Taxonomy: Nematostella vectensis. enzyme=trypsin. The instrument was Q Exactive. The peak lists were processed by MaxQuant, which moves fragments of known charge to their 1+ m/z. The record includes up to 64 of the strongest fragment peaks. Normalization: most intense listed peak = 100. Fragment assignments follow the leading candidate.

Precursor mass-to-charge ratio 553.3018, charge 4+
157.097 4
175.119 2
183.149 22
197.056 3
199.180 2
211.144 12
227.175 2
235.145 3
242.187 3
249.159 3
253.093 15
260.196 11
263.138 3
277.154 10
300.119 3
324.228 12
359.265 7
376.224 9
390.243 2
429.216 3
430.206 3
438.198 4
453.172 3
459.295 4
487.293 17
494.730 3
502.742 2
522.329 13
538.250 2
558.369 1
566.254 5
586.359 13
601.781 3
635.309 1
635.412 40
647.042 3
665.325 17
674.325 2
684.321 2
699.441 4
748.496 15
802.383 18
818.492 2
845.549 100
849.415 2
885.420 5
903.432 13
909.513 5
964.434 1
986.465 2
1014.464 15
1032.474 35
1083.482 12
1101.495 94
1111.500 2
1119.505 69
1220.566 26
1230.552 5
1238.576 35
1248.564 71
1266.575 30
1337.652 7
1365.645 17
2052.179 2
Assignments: 260.196 [y_2], 359.265 [y_3], 522.329 [y_4], 635.412 [y_5], 748.496 [y_6], 845.549 [y_7], 253.093 [b_2], 453.172 [b_4], 566.254 [b_5], 665.325 [b_6], 802.383 [b_7], 903.432 [b_8], 1032.474 [b_9], 1119.505 [b_10], 1266.575 [b_11], 1365.645 [b_12], 242.187 [y_2-18], 885.420 [b_8-18], 1014.464 [b_9-18], 1101.495 [b_10-18], 1248.564 [b_11-18], 674.325 [b_12-18^2+], 1238.576 [a_11], 1337.652 [a_12], 183.149 [PI-28 internal], 199.180 [IL-28 internal], 211.144 [PI internal], 227.175 [IL internal], 235.145 [YV-28 internal], 249.159 [LY-28 internal], 263.138 [YV internal], 277.154 [LY internal], 324.228 [PIL internal], 376.224 [LYV internal], 487.293 [PILY internal], 586.359 [PILYV internal], 699.441 [PILYVL internal]
Best hit: HDAEIVHTESFVPILYVLK 99%
Formula: C104H160N24O29
Calculated monoisotopic mass: 2209.1783 Da
Precursor mass error: -0.1 ppm
Share of listed intensity explained: 88%
Bond coverage: 15 of 18
Order not shown by the fragments: H1-D2, A3-E4, L18-K19